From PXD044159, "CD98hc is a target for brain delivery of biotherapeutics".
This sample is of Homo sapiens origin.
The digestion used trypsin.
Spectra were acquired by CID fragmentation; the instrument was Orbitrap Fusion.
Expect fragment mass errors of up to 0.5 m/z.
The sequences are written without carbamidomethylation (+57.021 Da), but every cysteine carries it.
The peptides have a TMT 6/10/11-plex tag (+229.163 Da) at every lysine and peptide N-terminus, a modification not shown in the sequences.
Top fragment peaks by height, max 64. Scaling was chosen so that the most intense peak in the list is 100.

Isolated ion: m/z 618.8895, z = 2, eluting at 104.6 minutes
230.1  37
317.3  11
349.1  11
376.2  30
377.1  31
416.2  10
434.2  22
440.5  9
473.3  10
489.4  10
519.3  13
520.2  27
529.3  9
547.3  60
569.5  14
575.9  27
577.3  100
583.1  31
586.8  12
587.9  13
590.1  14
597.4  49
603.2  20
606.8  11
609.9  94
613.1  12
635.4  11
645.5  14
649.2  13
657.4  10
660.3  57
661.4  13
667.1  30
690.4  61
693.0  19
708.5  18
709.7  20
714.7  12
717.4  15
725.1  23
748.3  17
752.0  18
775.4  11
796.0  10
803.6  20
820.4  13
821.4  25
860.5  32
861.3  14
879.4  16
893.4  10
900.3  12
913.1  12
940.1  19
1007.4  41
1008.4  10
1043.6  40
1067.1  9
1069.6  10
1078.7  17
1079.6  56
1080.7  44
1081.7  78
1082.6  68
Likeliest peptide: FGLLGGSK
Certainty: very strong
Elemental formula: C52[13C]8H99N11[15N]2O14
Mass error: +0.1 ppm
Intensity explained: 37%
Bond coverage: 6 of 7
Protein match: 1-acyl-sn-glycerol-3-phosphate acyltransferase delta (AGPAT4, Q9NRZ5)
Organism: Homo sapiens
Observed mass: 1235.764 Da
Explained peaks: a1 at 349.1; y1 at 376.2; b1 at 377.1; b2-H2O at 416.2; b2 at 434.2; a3 at 519.3; y3 at 520.2; b3-H2O at 529.3; b3 at 547.3; y4 at 577.3; parent-H2O 2+ at 609.9; b4 at 660.3; b4 M+1 at 661.4; y5 at 690.4; b5 at 717.4; y7 at 860.5